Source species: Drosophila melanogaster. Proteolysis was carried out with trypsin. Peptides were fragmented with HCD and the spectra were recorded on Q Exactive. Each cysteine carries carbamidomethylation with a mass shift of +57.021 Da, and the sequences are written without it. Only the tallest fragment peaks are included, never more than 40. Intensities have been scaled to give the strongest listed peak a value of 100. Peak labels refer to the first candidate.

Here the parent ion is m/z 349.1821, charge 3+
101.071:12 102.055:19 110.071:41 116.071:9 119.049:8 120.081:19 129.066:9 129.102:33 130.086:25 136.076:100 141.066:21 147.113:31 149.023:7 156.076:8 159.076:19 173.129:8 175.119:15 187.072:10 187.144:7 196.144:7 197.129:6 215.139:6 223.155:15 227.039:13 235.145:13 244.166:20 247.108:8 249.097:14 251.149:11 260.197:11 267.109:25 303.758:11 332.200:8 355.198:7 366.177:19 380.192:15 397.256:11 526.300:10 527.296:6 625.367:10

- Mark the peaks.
  147.113 = y1 | 260.197 = y2 | 397.256 = y3 | 526.300 = y4 | 625.367 = y5 | 129.066 = b2 | 129.102 = y1-H2O | 130.086 = y1-NH3 | 101.071 = a2 | 159.076 = internal-GE-CO | 187.072 = internal-GE | 223.155 = internal-HI-CO | 249.097 = internal-EH-H2O | 251.149 = internal-HI | 267.109 = internal-EH | 366.177 = internal-VEH | 380.192 = internal-EHI | 102.055 = immonium E | 110.071 = immonium H | 136.076 = immonium Y

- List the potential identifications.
  * AGEYVEHIK	confident, 99%